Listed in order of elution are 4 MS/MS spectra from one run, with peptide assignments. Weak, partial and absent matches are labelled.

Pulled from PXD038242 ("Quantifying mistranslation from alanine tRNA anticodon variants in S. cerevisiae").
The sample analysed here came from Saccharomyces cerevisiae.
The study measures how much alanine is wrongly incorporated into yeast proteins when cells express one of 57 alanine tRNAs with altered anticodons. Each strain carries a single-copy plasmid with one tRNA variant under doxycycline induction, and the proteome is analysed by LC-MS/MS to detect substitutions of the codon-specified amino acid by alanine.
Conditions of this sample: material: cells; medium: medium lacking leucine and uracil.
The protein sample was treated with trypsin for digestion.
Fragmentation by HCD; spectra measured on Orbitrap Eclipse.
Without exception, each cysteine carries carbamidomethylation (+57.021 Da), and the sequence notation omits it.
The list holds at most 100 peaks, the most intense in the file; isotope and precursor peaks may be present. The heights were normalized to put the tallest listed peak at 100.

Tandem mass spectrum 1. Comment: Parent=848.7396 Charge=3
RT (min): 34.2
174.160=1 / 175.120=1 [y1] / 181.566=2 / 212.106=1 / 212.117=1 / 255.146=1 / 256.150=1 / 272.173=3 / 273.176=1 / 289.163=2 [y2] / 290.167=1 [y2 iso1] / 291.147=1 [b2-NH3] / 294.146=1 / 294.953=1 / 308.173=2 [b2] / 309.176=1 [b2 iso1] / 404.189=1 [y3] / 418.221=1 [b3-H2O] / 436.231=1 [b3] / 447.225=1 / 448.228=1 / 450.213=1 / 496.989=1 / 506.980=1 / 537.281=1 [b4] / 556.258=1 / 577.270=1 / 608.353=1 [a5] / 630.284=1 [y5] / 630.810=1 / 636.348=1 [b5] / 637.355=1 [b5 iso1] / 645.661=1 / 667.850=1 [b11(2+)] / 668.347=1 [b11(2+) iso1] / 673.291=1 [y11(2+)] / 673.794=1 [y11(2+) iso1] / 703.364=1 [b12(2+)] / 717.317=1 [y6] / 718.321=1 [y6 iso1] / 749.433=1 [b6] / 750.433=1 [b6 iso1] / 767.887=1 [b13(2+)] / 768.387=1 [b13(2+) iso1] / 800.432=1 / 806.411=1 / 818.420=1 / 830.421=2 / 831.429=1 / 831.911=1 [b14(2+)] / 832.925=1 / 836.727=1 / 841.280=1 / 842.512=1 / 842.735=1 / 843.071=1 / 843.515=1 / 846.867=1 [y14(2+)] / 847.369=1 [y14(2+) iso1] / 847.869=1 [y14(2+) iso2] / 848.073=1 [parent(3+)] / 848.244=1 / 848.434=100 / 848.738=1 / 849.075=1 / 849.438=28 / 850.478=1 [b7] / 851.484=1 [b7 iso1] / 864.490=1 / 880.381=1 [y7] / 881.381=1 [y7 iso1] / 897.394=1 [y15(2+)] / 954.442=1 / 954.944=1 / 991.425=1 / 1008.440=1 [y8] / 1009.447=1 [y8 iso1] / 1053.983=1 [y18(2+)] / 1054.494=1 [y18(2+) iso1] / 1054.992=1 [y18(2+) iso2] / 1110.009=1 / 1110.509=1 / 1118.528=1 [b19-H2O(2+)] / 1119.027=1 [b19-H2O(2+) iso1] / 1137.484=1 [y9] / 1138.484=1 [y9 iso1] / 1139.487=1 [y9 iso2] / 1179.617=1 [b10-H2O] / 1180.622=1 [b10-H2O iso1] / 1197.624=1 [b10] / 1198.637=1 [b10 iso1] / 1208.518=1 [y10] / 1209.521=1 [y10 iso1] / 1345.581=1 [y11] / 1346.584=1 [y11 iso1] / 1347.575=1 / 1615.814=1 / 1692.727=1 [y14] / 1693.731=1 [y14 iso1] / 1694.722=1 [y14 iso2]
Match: HK[Acetyl]QTVLTPSYHAEQYSPEDNR picked at isotope +2, 99%
Molecular formula: C110H164N32O38 | Backbone bonds with an ion: 16 of 20

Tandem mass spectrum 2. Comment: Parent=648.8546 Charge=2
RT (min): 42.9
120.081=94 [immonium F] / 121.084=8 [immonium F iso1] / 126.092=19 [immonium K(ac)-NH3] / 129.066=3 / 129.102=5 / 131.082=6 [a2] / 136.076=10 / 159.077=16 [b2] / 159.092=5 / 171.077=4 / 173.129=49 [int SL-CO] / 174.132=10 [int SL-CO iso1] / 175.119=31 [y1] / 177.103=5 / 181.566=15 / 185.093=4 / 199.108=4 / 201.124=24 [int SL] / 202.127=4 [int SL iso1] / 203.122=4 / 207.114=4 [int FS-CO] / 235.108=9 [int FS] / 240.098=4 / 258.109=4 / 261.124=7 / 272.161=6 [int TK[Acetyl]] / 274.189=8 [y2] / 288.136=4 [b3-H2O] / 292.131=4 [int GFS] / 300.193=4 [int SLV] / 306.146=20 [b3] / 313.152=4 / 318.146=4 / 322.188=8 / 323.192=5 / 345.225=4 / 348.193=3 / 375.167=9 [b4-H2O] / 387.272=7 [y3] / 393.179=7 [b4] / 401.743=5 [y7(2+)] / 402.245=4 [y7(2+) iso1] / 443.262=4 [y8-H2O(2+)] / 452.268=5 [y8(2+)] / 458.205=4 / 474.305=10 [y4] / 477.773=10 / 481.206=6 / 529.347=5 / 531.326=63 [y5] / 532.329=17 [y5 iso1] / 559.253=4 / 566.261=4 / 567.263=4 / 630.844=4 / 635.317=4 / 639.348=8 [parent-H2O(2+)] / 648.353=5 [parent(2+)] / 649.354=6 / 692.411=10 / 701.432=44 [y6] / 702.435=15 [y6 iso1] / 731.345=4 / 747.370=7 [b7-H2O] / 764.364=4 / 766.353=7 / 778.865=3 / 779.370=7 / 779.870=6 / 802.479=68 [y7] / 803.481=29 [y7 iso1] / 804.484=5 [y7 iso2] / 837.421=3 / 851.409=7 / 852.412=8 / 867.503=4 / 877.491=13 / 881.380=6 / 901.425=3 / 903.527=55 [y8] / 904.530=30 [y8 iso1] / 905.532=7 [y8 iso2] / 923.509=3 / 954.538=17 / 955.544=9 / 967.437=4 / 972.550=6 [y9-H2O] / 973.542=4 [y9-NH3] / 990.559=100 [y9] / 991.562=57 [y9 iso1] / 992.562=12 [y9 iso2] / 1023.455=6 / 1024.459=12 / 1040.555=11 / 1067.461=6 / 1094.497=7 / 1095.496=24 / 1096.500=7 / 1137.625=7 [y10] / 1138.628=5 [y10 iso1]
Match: TGFSTTK[Acetyl]GSLVR picked at isotope +1, 99%
Molecular formula: C56H94N16O19 | Backbone bonds with an ion: 10 of 11

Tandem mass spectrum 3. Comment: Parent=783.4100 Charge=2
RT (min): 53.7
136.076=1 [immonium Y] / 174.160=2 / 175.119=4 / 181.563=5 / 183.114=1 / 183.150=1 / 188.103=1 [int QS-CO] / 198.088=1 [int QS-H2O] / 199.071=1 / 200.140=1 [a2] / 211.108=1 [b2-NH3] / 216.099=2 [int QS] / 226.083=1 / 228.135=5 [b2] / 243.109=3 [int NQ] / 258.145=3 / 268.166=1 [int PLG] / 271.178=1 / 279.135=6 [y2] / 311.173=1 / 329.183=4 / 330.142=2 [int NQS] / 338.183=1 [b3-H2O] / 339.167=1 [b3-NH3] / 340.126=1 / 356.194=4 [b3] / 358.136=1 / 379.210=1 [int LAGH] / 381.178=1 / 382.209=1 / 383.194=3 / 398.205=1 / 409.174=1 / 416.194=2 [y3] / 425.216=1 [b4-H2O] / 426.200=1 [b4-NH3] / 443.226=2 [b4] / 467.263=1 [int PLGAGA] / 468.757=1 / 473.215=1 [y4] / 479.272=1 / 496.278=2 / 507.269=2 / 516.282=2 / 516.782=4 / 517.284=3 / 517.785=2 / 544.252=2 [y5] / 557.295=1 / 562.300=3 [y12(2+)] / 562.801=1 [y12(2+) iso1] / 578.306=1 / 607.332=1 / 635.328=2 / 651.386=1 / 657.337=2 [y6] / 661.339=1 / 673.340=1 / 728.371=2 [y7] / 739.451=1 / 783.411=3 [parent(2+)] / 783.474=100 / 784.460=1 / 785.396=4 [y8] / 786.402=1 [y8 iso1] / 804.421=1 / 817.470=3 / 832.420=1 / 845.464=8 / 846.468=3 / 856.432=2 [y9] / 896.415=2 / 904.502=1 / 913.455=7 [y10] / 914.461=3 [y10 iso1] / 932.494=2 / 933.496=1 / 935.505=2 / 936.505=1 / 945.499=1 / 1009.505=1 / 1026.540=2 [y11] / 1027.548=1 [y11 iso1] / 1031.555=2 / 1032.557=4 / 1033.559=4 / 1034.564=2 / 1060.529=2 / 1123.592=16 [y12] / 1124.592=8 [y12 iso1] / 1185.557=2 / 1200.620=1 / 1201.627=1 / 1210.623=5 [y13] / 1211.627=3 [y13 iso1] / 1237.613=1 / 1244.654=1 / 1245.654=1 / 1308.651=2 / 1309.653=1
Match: LNQSPLGAGALAGHPY, 99%
Molecular formula: C70H108N20O21 | Backbone bonds with an ion: 13 of 15

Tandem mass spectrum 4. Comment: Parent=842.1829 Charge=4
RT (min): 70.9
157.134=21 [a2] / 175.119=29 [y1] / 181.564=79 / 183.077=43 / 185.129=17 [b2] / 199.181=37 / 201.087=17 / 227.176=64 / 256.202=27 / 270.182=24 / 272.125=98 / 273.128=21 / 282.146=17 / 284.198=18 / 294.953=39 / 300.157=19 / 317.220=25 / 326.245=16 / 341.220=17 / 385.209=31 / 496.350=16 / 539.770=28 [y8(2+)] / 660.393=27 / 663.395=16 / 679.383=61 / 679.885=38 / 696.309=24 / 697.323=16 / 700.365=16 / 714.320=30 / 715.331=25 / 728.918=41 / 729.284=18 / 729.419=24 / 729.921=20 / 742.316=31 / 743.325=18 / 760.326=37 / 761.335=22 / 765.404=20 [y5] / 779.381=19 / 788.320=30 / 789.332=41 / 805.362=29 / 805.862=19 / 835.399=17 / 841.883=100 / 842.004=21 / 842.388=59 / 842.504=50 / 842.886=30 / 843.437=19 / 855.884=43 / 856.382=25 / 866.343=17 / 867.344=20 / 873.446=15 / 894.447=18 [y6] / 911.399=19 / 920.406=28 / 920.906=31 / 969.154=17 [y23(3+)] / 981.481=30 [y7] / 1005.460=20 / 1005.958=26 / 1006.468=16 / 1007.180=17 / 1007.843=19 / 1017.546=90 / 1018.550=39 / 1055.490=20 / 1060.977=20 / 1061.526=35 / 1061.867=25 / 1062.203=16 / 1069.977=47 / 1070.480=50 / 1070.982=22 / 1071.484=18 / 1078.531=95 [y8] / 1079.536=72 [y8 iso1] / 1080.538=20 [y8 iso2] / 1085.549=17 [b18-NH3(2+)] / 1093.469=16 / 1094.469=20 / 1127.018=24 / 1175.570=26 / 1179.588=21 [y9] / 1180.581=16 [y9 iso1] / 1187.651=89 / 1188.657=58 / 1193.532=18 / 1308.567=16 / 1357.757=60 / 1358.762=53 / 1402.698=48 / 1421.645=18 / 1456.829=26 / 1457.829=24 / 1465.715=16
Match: IAYIK[Acetyl]QHAFAHIESHLDK[Acetyl]TPSEYIQWR, 30%